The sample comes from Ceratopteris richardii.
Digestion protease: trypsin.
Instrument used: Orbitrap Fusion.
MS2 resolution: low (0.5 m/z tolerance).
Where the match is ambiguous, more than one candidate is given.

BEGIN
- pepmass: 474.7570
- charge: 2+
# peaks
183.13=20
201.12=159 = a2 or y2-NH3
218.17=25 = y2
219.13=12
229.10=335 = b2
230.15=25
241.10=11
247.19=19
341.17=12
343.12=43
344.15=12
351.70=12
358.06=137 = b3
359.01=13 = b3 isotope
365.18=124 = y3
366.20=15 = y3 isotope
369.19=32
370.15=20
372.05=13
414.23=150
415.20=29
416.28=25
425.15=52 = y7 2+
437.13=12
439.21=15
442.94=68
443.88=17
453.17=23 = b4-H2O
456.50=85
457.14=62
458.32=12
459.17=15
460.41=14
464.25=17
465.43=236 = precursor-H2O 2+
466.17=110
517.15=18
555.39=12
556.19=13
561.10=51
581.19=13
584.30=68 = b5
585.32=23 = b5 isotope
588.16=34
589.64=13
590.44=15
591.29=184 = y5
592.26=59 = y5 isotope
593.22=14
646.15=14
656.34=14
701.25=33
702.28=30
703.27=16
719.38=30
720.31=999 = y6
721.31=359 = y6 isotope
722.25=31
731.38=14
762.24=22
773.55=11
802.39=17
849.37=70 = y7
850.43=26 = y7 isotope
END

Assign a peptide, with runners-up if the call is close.
VEELIM(ox)AK
Chance of being right: 99%